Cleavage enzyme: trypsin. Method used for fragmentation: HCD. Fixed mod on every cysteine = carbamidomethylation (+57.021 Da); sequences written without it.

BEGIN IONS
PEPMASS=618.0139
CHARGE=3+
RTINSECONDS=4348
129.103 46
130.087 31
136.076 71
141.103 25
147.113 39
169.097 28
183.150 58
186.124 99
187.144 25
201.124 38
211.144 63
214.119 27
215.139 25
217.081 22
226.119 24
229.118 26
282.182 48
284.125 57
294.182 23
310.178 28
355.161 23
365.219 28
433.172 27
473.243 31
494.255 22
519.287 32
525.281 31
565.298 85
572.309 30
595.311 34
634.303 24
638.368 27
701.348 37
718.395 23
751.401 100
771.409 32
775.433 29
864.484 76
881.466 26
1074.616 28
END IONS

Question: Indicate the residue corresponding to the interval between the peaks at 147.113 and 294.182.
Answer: The distance between the peaks is 147.069, which fits the residue mass of phenylalanine (F), 147.068.

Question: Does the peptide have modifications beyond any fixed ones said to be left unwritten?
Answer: Modifications to report: none.

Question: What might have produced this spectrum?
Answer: NVPLAPADPILGVTEAFK
Match confidence: 99%
Not ruled out: none

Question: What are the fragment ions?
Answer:
147.113 → y1
294.182 → y2
365.219 → y3
494.255 → y4
595.311 → y5
751.401 → y7
864.484 → y8
1074.616 → y10
214.119 → b2
129.103 → y1-18
130.087 → y1-17
186.124 → a2
282.182 → internal-PLA
284.125 → internal-PAD
355.161 → internal-APAD
565.298 → internal-PLAPAD